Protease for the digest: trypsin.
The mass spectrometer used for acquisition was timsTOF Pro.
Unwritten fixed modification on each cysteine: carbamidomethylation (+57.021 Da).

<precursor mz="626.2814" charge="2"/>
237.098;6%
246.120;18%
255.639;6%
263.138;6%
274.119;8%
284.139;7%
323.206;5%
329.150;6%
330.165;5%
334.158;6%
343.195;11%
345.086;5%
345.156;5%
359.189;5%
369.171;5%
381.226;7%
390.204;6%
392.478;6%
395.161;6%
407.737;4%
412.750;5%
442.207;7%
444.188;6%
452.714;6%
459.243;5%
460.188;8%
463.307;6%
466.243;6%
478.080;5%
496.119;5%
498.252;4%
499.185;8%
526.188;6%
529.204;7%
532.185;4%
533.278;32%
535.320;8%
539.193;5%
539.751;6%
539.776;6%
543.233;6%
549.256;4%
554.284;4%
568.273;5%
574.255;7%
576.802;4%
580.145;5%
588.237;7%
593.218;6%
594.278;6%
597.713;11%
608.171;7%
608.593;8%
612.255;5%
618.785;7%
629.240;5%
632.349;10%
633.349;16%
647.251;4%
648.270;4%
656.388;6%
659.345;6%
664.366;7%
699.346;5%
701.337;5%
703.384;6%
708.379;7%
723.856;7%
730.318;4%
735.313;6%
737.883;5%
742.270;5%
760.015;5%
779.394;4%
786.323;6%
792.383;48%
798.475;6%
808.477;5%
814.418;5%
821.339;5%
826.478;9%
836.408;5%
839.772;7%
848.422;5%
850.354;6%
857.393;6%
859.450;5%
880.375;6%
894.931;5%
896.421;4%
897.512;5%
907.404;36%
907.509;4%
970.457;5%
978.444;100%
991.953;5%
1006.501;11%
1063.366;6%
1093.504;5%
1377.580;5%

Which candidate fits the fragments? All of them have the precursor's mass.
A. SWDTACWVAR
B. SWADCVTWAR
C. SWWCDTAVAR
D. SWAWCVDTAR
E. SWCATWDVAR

It is B, SWADCVTWAR.

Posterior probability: 99%
Assignments: 246.120 a2, 274.119 b2, 345.156 b3, 460.188 b4, 533.278 y4, 574.255 y9-NH3²⁺, 632.349 y5, 792.383 y6, 907.404 y7, 978.444 y8